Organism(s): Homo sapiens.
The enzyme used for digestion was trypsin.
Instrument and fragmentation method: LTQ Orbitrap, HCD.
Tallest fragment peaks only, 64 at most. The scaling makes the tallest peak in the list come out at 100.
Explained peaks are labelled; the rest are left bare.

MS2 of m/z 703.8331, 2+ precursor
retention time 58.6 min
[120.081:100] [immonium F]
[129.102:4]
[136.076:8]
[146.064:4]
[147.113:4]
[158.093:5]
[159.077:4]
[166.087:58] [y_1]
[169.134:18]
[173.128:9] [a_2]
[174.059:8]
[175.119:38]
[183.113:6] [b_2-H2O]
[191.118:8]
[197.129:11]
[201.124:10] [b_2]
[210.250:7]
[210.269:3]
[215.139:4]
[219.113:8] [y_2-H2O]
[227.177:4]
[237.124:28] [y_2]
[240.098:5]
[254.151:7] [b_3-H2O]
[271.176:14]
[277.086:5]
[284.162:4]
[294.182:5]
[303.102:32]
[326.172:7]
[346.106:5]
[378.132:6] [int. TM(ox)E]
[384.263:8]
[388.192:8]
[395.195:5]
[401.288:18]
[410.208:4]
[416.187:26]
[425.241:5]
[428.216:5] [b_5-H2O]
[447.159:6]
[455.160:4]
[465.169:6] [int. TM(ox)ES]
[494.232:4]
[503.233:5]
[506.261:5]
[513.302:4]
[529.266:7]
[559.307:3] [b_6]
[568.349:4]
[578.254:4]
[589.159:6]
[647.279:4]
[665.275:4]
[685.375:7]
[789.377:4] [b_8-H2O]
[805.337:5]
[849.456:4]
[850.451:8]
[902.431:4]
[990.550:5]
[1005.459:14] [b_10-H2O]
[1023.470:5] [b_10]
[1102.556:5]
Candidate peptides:
#1 LSASSLTM(ox)ESFAF (confidence 0.85)
Modifications: oxidation on M8; Chemical formula: C62H95N13O22S; Calculated mass: 1405.6435 Da; Mass error: +5.8 ppm; Intensity explained: 42%; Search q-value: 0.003; Species: Homo sapiens; Peptide ends: one end was not made by the enzyme; Residues whose order the peaks leave open: L1-S2, A3-L6, T7-S10